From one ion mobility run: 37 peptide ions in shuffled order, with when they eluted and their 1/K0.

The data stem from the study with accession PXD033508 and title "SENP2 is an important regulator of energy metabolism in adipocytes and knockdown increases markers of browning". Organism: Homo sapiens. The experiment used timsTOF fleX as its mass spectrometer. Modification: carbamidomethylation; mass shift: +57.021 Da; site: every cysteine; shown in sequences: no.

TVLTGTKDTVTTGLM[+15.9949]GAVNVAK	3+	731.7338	35.1	1.017
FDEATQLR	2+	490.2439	10.3	0.798
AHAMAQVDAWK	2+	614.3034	14.5	0.890
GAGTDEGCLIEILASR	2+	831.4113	63.5	1.029
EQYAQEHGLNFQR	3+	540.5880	16.7	0.808
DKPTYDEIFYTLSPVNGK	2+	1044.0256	56.4	1.157
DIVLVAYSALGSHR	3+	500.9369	52.4	0.815
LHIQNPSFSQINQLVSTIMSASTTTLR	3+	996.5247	80.3	1.044
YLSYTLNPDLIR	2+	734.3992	50.4	0.999
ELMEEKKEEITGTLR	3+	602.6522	18.2	0.831
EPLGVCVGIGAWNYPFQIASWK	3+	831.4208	79.6	0.991
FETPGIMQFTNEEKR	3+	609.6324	40.7	0.886
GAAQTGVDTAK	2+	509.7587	4.2	0.812
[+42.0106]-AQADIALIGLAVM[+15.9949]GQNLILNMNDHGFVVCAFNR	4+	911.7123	81.3	1.087
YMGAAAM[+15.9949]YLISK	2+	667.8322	37.7	0.956
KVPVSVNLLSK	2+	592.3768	25.9	0.885
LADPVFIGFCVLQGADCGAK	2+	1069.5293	79.0	1.189
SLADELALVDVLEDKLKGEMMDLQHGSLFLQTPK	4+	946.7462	80.2	1.115
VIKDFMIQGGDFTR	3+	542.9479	39.5	0.815
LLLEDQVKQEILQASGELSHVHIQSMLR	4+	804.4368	78.9	0.991
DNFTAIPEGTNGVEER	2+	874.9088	27.3	1.034
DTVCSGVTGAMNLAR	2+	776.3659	34.2	1.007
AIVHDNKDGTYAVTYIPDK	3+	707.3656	22.7	0.898
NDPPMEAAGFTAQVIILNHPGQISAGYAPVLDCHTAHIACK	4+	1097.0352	62.0	1.059
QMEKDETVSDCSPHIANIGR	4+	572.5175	15.3	0.893
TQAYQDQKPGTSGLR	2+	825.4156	6.0	1.024
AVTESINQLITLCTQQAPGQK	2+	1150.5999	53.9	1.239
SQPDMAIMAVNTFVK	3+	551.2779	61.5	0.834
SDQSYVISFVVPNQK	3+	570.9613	50.4	0.843
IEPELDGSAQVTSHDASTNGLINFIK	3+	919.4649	52.8	0.975
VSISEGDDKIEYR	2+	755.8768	16.9	1.036
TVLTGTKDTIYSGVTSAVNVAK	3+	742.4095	42.6	1.003
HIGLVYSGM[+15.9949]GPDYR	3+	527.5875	23.4	0.785
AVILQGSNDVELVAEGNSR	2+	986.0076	39.2	1.117
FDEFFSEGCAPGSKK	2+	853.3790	29.0	1.049
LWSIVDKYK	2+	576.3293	33.4	0.910
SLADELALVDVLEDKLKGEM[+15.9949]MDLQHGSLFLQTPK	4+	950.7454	80.2	1.124